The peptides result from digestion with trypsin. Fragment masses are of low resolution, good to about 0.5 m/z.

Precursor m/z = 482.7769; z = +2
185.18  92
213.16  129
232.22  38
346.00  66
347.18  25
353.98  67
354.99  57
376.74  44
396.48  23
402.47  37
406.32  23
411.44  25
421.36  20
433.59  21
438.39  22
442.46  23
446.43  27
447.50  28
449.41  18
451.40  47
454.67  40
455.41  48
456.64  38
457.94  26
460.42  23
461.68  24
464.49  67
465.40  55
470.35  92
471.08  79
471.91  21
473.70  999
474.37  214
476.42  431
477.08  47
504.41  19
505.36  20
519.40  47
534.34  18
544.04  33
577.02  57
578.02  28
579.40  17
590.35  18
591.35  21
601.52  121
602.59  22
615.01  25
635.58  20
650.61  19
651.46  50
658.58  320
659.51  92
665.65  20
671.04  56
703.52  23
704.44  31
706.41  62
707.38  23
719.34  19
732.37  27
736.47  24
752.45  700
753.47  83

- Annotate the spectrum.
  y5 651.46
y6 +T 752.45
b2 +LV 213.16
b5 +TYN 591.35
y4-H2O 470.35
a2 185.18
p-H2O 2+ 473.70
y6 iso1 753.47

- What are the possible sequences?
  LVTYNQVK (fairly high, 95%)

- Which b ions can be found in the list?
  b2 and b5.